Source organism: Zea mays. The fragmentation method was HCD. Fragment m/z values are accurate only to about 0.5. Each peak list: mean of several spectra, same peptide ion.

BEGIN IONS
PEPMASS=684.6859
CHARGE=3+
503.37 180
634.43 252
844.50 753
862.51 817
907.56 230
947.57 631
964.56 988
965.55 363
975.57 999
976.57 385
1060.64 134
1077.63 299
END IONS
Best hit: DRPFTASSIIGATTMEQVK (prob. 90%)
Molecular formula: C88H146N24O30S | Theoretical neutral mass: 2051.0357 Da | Residues whose order the peaks leave open: D1-S8, A12-T14, E16-K19
Labelled peaks: 503.37 y4, 634.43 y5, 844.50 b8-H2O, 862.51 b8, 907.56 y8, 964.56 y9, 965.55 y9 13C, 975.57 b9, 976.57 b9 13C, 1060.64 y10-NH3 or a10, 1077.63 y10